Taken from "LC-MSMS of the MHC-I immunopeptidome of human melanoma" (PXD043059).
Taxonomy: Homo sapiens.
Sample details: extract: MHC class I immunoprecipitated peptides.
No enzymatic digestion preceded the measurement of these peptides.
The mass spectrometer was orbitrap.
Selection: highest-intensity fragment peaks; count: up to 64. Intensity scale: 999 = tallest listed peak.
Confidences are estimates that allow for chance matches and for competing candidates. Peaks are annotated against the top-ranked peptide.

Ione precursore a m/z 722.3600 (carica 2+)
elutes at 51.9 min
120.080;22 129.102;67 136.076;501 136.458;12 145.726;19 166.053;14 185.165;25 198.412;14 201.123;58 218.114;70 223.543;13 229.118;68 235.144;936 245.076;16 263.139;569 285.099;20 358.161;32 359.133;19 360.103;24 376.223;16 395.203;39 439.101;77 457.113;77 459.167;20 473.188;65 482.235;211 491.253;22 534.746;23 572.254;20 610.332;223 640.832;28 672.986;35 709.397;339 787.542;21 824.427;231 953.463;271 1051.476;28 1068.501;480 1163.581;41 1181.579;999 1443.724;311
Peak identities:
y3 +GRY 395.20
y4 +S 482.24
y5 +K 610.33
y6 +V 709.40
y7 +D 824.43
y8 +E 953.46
y9 +D 1068.50
y9++ 534.75
y10 +I 1181.58
y11++ +V 640.83
b2 +YV 263.14
b3 +I 376.22
b4 +D 491.25
y9-NH3 1051.48
y10-H2O 1163.58
a2 235.14
ID-CO internal 201.12
ID internal 229.12
DE internal 245.08
IDE internal 358.16
DED internal 360.10
IDED internal 473.19
Imm-Y 136.08
Interpretation: YVIDEDVKSGRY
Assignment confidence: almost certain
Modified residues: none
Formula: C64H98N16O22
Calculated monoisotopic mass: 1442.7042 Da
Mass error: +0.9 ppm
Matched intensity: 86%
Bond coverage: 9 of 11
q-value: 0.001
From protein: Cytospin-A (SPECC1L, Q69YQ0)
Protein positions: 477-488
Order not fixed by the main ion series: G10-Y12